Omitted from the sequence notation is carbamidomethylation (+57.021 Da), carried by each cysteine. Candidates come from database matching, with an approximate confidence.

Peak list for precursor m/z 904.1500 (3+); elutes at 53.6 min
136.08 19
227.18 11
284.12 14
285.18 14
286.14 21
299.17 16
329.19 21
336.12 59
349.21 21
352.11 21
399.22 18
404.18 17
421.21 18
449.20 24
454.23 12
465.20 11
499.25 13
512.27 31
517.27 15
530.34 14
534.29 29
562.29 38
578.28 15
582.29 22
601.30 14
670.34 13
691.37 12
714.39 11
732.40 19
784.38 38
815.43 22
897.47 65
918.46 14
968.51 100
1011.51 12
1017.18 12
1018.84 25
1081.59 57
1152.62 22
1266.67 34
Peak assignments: 349.21 y3+ +TTK, 512.27 y4+ +Y, 670.34 y6+ +SA, 784.38 y7+ +N, 897.47 y8+ +I, 968.51 y9+ +A, 1081.59 y10+ +I, 1152.62 y11+ +A, 1266.67 y12+ +N, 499.25 b5+, 815.43 b15++, 582.29 b6-H2O+, 601.30 b11-NH3++, 714.39 b13-NH3++, 227.18 int. LL, 299.17 int. INA, 136.08 Imm-Y
Shortlist:
#1 PSSINTKTM[+15.9949]ELLINAIAINSAYTTK (probable, 90%)
PTMs: oxidation on M9 | Theoretical neutral mass: 2709.4259 Da | Precursor mass error: +0.8 ppm | Bonds covered: 10 of 24 | Source protein: Plasma membrane calcium-transporting ATPase 2 (ATP2B2, Q01814) | Position in protein: 527-551 | Measured neutral mass: 2709.428 Da | Order not shown by the fragments: P1-N5, T6-I13, S20-A21, T23-K25

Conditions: The sample was obtained from Homo sapiens. Fragmentation by HCD.